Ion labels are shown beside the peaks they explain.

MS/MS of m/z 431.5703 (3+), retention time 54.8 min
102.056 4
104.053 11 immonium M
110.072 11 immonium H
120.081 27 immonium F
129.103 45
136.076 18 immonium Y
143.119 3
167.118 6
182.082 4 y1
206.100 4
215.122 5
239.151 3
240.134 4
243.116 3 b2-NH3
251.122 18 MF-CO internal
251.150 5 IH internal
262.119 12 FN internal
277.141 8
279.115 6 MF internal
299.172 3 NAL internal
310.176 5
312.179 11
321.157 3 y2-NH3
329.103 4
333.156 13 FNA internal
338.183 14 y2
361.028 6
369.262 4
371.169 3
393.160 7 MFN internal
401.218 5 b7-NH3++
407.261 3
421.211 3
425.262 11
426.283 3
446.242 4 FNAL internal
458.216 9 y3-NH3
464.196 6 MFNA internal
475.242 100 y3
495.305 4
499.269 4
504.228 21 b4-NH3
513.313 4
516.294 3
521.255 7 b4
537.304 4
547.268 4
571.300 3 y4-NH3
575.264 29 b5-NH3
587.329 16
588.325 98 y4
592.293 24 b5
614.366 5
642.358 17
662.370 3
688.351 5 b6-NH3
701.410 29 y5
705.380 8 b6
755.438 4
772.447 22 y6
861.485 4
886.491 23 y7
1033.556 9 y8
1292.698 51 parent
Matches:
- KMFNALIHRY [99%]
Molecular formula: C60H93N17O13S
Calculated mass: 1291.6859 Da
Mass error: +2.4 ppm
Explained intensity: 75%
From protein: Microtubule-actin cross-linking factor 1, isoforms 1/2/3/4/5 (MACF1, Q9UPN3)
Species: Homo sapiens
Apparently also in the isolation window: RVIGSELVQKY, charge 3, m/z 431.25; its peaks: y2 = 310.18, b3 = 369.26, b4 = 426.28, b5 = 513.31, y4 = 537.30, b6 = 642.36, b7 = 755.44

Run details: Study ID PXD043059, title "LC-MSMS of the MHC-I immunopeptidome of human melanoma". The specimen is from Homo sapiens. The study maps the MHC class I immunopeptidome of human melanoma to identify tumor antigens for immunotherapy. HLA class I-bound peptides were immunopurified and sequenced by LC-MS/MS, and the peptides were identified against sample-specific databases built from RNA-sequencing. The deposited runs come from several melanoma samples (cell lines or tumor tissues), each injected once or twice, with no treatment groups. Conditions of this sample: extract: MHC class I immunoprecipitated peptides. Keep in mind that nobody digested this sample with a protease before measuring it. The mass spectrometer used for acquisition was orbitrap.